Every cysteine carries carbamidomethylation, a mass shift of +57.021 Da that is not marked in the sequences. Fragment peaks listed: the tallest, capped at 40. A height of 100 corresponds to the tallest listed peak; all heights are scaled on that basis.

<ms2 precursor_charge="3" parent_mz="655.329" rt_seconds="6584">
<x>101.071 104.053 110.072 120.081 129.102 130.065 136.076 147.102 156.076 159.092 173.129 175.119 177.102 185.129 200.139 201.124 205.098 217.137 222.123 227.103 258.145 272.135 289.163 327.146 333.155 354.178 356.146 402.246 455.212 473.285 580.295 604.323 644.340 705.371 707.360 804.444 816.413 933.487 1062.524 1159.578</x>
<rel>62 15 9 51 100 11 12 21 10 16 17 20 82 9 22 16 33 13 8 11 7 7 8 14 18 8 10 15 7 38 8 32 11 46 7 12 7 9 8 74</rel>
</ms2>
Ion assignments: 175.119 is y1+ | 289.163 is y2+ | 402.246 is y3+ | 473.285 is y4+ | 604.323 is y5+ | 705.371 is y6+ | 804.444 is y7+ | 933.487 is y8+ | 1062.524 is y9+ | 1159.578 is y10+ | 580.295 is y10++ | 644.340 is y11++ | 816.413 is y14++ | 205.098 is b2+ | 333.155 is b3+ | 272.135 is y2-NH3+ | 177.102 is a2+ | 173.129 is VT-CO internal | 185.129 is AL internal | 200.139 is AK internal | 201.124 is VT internal | 227.103 is PE internal | 356.146 is PEE internal | 455.212 is PEEV internal | 101.071 is imm(Q) | 104.053 is imm(M) | 120.081 is imm(F) | 159.092 is imm(W)
Leading candidate: GFQWSAKPEEVTMALNR
Match probability: 99%
Runners-up: nothing close
Formula: C87H134N24O26S | Calculated mass: 1962.9622 Da | Intensity explained: 75% | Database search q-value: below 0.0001 | Source protein: AAA+ ATPase domain-containing protein (CHLRE_14g627576v5, A0A2K3CYE9) | Species: Chlamydomonas reinhardtii | Order not shown by the fragments: G1-F2, W4-A6

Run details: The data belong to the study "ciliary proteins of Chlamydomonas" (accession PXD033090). Sample organism: Chlamydomonas reinhardtii. Experimental condition: strain: 21gr (CC-1690, mt+); genotype: wild type; material: cilia. Peptides were produced with trypsin as the protease. MS instrument: Q Exactive HF | fragmentation: HCD.